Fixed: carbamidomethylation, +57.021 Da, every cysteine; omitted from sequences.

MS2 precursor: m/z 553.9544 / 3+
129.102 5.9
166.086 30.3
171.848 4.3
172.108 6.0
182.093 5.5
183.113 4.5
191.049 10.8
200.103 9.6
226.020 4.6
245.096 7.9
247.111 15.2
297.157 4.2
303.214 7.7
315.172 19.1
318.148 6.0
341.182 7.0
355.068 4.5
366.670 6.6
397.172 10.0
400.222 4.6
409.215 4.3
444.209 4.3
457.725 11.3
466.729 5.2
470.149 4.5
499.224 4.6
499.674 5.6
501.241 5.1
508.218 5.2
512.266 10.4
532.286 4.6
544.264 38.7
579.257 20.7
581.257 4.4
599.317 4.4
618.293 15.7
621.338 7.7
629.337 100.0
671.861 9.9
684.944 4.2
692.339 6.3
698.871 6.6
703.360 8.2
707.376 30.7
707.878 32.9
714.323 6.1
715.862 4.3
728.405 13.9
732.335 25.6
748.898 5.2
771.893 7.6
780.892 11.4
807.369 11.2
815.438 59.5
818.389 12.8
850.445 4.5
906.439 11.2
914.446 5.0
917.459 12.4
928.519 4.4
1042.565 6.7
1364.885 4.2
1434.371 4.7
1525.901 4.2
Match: VM(+15.99)ATAQNISVPNDRK, 99%
Molecular formula: C68H118N22O24S
Theoretical neutral mass: 1658.8410 Da
Error: +0.2 ppm
Cleavages seen: 11 of 14
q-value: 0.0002
Organism: Dehalococcoides mccartyi
Order not fixed by the main ion series: A5-Q6, N12-D13, R14-K15
Annotated peaks: y1-H2O = 129.102, b2-CH4SO = 183.113, b2 = 247.111, y2 = 303.214, y5++ = 315.172, b3 = 318.148, y4 = 532.286, b6 = 618.293, y11++ = 621.338, y5 = 629.337, y12++ = 671.861, y13++ = 707.376, y13++ M+1 = 707.878, b7-H2O = 714.323, y6 = 728.405, b7 = 732.335, y14-CH4SO++ = 748.898, y14-H2O++ = 771.893, y14++ = 780.892, y7 = 815.438, b9-H2O = 914.446, y8 = 928.519, y9 = 1042.565
Probable co-eluting peptide: QAVDLAM(+15.99)EGR, 2+, precursor 553.27. Ions: b2 = 200.103, y4 = 508.218, y5 = 579.257, y6 = 692.339, y7 = 807.369, y8 = 906.439

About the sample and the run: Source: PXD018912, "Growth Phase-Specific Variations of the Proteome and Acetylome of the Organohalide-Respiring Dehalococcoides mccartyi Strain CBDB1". Sample species: Dehalococcoides mccartyi CBDB1. The peptides result from digestion with trypsin.